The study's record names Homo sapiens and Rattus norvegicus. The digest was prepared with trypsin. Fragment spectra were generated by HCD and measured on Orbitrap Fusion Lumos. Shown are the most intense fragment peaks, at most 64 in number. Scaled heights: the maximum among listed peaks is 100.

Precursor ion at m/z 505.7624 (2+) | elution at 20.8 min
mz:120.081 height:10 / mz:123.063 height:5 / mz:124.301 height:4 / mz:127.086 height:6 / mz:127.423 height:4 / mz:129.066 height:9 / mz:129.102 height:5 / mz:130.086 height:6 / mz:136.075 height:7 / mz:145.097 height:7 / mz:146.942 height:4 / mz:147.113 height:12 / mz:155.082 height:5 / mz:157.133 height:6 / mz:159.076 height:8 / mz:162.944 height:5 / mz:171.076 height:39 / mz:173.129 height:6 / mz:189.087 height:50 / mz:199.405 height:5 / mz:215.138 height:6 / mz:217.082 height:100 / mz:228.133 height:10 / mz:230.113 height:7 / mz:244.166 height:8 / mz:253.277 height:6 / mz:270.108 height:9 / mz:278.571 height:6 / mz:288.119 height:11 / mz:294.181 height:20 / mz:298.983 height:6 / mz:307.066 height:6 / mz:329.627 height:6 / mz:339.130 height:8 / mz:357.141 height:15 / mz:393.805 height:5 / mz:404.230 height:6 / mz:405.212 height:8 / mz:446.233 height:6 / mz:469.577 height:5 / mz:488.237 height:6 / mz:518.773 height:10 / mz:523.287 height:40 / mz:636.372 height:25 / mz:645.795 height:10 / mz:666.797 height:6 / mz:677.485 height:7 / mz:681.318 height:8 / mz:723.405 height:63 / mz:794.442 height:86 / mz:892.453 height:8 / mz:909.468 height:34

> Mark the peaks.
- 120.081: imm(F)
- 129.102: y1-H2O
- 130.086: y1-NH3
- 147.113: y1
- 159.076: internal-AS
- 189.087: a2
- 215.138: internal-LT
- 217.082: b2
- 230.113: internal-TQ
- 270.108: b3-H2O
- 288.119: b3
- 294.181: y2
- 357.141: b4-H2O
- 404.230: y3-H2O
- 405.212: y3-NH3
- 446.233: y8-H2O++
- 488.237: b5
- 523.287: y4
- 636.372: y5
- 723.405: y6
- 794.442: y7
- 909.468: y8

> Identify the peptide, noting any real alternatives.
TDASLTQFK
Reliability: high
Other candidates: none in contention

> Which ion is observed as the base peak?
m/z 217.082 is b2: the first 2 residues (TD), charge 1+.